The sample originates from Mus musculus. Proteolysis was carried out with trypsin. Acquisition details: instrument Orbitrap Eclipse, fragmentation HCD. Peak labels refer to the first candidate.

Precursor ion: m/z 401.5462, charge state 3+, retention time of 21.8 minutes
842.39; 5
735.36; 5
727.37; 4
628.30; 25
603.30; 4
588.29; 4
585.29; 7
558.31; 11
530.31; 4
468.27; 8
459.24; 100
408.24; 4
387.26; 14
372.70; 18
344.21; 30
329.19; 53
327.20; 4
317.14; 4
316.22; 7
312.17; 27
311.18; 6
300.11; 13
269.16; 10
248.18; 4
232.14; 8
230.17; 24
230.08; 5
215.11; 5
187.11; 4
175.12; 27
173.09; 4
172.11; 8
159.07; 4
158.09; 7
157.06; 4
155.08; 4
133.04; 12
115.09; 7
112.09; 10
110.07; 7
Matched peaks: 459.24 is b2, 329.19 is y3, 344.21 is b1, 175.12 is y1, 312.17 is y3-NH3, 628.30 is y5-NH3, 230.17 is intact tag, 372.70 is y6++, 133.04 is immonium C(cam), 558.31 is b3, 112.09 is immonium R-NH3, 232.14 is y2, 468.27 is y4-NH3, 158.09 is y1-NH3, 316.22 is a1, 311.18 is y3-H2O, 215.11 is y2-NH3, 842.39 is y7-NH3, 727.37 is y6-NH3, 530.31 is a3, 317.14 is C(+57.02)R internal, 155.08 is PG internal
Putative peptide: (+229.16)-NDVC(+57.02)RPGR, probability 99%
Formula: C45[13C]4H84N17[15N]O15S
Precursor mass error: -1.8 ppm
Share of listed intensity explained: 78%
Organism: Mus musculus